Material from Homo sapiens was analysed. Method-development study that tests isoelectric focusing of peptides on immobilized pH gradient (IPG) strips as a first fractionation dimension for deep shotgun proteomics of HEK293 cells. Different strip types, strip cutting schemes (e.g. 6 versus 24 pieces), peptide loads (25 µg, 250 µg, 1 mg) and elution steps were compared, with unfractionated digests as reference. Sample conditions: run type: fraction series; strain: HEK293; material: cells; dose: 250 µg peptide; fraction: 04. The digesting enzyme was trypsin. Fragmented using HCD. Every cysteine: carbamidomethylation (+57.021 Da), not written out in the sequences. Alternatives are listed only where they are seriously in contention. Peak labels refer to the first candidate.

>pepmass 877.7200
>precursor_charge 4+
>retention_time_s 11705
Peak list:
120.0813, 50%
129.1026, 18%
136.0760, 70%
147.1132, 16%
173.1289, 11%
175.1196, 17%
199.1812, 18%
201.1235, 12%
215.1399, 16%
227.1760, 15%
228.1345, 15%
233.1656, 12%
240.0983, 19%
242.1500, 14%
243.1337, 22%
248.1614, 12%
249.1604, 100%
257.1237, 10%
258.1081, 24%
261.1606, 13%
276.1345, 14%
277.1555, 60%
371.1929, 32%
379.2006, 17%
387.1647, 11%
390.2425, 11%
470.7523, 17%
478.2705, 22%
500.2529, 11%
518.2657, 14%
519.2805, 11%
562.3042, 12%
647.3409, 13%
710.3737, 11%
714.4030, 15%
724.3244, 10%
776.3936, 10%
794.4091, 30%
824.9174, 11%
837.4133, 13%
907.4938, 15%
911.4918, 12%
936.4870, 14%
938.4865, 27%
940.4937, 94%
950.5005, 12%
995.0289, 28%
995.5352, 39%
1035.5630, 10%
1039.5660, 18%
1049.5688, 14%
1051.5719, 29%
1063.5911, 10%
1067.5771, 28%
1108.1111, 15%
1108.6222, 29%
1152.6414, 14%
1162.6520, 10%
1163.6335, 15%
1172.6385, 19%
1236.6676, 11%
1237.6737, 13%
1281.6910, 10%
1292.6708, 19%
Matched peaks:
147.1132 → y1 +K
248.1614 → y2 +T
379.2006 → y3 +M
478.2705 → y4 +V
714.4030 → y6 +HV
940.4937 → y8 +PE
470.7523 → y8²⁺
1039.5660 → y9 +V
1152.6414 → y10 +L
1281.6910 → y11 +E
824.9174 → y14²⁺ +TEH
938.4865 → y16²⁺ +NI
995.0289 → y17²⁺ +I
1051.5719 → y18²⁺ +L
1108.1111 → y19²⁺ +L
1172.6385 → y20²⁺ +E
1236.6676 → y21²⁺ +Q
277.1555 → b2 +YI
390.2425 → b3 +L
519.2805 → b4 +E
647.3409 → b5 +Q
794.4091 → b6 +F
907.4938 → b7 +L
1035.5630 → b8 +Q
1292.6708 → b10 +QE
129.1026 → y1-H2O
1163.6335 → y20-H2O²⁺
776.3936 → b6-H2O
249.1604 → a2
199.1812 → internal IL-CO
215.1399 → internal IT
227.1760 → internal IL
228.1345 → internal IN
233.1656 → internal FL-CO
240.0983 → internal EQ-H2O
242.1500 → internal LQ
243.1337 → internal LE
257.1237 → internal QQ
258.1081 → internal EQ
261.1606 → internal FL
276.1345 → internal QF
371.1929 → internal LEQ
518.2657 → internal LEQF
120.0813 → F immonium
136.0760 → Y immonium
995.5352 → y17²⁺+i
1108.6222 → y19²⁺+i
Plausible peptides: {"YILEQFLQQELLINITEHELVPEHVVMTK as its M+1 isotope": "90%"}
Share of listed intensity explained: 83% | Measured neutral mass: 3506.851 Da (M+1 peak)